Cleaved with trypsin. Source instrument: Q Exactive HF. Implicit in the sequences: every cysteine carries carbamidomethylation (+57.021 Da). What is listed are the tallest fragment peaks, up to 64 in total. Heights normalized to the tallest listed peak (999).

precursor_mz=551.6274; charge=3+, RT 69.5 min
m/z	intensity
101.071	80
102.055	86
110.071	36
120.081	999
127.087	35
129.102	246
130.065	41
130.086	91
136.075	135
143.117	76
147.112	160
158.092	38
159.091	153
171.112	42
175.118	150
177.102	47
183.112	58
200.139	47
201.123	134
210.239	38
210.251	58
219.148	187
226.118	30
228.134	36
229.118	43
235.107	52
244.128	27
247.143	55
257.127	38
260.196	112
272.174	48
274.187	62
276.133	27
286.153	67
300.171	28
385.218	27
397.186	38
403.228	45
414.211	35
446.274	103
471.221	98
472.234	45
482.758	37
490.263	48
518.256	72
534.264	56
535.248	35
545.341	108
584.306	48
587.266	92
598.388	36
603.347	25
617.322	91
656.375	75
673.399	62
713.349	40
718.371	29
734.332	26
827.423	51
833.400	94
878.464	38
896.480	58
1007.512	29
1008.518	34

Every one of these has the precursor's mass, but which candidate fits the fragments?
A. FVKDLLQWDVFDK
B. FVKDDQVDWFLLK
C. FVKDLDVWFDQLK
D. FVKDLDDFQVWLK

D
In terms of matched b and y ions, the counts are 4 for A, 4 for B, 6 for C and 10 for D.

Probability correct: 99%
Labelled peaks: 120.08 is immonium F | 129.10 is y(1)-H2O | 219.15 is a(2) | 147.11 is y(1) | 159.09 is immonium W | 201.12 is internal DL-CO | 260.20 is y(2) | 545.34 is y(4) | 446.27 is y(3) | 833.40 is b(7) | 130.09 is y(1)-NH3 | 101.07 is immonium Q | 656.38 is y(5)-NH3 | 286.15 is internal VW | 673.40 is y(5) | 247.14 is b(2) | 490.26 is b(4) | 272.17 is internal WL-CO | 200.14 is internal QV-CO | 229.12 is internal DL | 228.13 is internal QV | 414.21 is internal QVW | 718.37 is b(6) | 300.17 is internal WL | 276.13 is internal FQ | 244.13 is internal KD | 603.35 is b(5)